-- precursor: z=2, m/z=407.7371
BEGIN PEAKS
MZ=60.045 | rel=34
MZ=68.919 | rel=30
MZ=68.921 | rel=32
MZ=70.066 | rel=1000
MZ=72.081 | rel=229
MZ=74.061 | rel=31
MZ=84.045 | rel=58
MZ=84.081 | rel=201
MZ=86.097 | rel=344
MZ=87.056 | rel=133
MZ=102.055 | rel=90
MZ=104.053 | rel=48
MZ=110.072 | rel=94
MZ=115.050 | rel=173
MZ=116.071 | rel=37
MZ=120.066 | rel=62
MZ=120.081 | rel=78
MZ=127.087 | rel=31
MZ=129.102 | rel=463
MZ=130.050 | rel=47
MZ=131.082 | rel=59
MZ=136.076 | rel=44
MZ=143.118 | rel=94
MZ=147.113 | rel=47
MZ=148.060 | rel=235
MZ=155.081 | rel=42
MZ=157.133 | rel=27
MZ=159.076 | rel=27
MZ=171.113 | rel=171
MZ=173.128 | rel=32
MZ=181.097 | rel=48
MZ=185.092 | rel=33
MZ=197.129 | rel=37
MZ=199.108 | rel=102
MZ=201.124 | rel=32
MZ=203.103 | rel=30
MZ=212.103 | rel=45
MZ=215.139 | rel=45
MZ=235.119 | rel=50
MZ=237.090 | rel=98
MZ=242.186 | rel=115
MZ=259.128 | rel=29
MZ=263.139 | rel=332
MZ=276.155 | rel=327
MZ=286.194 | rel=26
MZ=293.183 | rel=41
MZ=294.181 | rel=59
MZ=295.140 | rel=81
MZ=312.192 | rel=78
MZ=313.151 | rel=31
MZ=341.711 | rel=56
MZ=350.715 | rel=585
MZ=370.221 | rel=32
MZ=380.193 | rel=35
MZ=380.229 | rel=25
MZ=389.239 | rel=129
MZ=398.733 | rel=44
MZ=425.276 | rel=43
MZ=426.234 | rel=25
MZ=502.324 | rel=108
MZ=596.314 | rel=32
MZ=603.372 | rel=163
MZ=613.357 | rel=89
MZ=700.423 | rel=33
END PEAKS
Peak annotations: y1 (148.060), y2 (276.155), y3 (389.239), y4 (502.324), y5 (603.372), y6 (700.423), y6^2 (350.715), b2 (115.050), b3 (212.103), b4 (313.151), b5 (426.234), y1-H2O (130.050), y2-NH3 (259.128), y5-H2O^2 (293.183), y6-H2O^2 (341.711), y7-H2O^2 (370.221), b4-H2O (295.140), a2 (87.056), prec-H2O^2 (398.733), internal GP-CO (127.087), internal GP (155.081), internal PT-CO (171.113), internal PT-H2O (181.097), internal TI-H2O (197.129), internal PT (199.108), internal TI (215.139), internal IK (242.186), internal PTI-H2O (294.181), internal PTI (312.192), internal PTII (425.276), imm P (70.066), imm T (74.061), imm E-H2O (84.045), imm K-NH3 (84.081), imm L/I (86.097), imm E (102.055)
Leading candidate: GGPTIIKE
Estimated confidence: 0.99
Mods: none; Molecular formula: C36H63N9O12; Calculated mass: 813.4596 Da; Error: +0.0 ppm; Intensity explained: 68%; Bond coverage: 6 of 7; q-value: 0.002; Source protein: FIP (Fungus-Induced Protein) Related (fipr-21, Q20277); Position in protein: 98-105; Taxon: Caenorhabditis elegans; Measured neutral mass: 813.460 Da; Termini: one end was not made by the enzyme; Stretches of unproven order: none

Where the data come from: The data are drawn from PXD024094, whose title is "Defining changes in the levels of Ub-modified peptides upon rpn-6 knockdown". Sample origin: Caenorhabditis elegans. Digestion of the proteins employed trypsin. How were the spectra acquired? On Q Exactive HF, using HCD.